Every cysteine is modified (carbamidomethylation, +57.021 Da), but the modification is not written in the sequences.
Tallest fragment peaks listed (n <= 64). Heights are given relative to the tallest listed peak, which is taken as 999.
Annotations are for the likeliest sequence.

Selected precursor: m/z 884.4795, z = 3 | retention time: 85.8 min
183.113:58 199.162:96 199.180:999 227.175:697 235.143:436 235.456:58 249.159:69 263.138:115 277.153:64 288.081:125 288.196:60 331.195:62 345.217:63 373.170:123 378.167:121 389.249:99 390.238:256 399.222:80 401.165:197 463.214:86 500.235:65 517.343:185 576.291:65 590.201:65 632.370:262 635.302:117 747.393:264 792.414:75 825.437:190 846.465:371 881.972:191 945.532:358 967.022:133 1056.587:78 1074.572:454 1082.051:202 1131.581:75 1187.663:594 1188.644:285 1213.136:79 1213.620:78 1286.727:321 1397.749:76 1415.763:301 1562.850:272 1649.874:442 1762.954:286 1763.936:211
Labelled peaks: y3 at 389.249, y4 at 517.343, y5 at 632.370, y6 at 747.393, y7 at 846.465, y8 at 945.532, y9 at 1074.572, y10 at 1187.663, y11 at 1286.727, y12 at 1415.763, y13 at 1562.850, y14 at 1649.874, y14^2 at 825.437, y15 at 1762.954, y15^2 at 881.972, y17^2 at 967.022, y19^2 at 1082.051, y20^2 at 1131.581, y21^2 at 1213.136, b2 at 227.175, b3 at 390.238, y12-H2O at 1397.749, a2 at 199.180, internal YV-CO at 235.143, internal IY-CO at 249.159, internal YV at 263.138, internal IY at 277.153, internal DDG at 288.081, internal YVD at 378.167, internal DGIL at 399.222, internal DDGI at 401.165, internal SFEV at 463.214
Peptide: LIYVDDGILSFEVLEVVDDKTIR
Posterior probability: 99%
PTMs: none; Bonds covered: 17 of 22; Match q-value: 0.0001; Neutral mass: 2650.417 Da; Stretches of unproven order: G7-I8, T21-R23

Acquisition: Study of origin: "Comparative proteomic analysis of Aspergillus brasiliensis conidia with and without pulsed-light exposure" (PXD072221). Source organism: Aspergillus brasiliensis CBS 101740. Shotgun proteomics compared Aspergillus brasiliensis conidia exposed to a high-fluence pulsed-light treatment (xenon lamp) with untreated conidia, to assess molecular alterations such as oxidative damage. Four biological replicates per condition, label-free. Recorded for this sample: strain: CBS 101740; material: conidia; treatment: pulsed light; dose: 1.24 J/cm2. Peptides were generated by digestion with trypsin. The spectra were recorded on Q Exactive HF.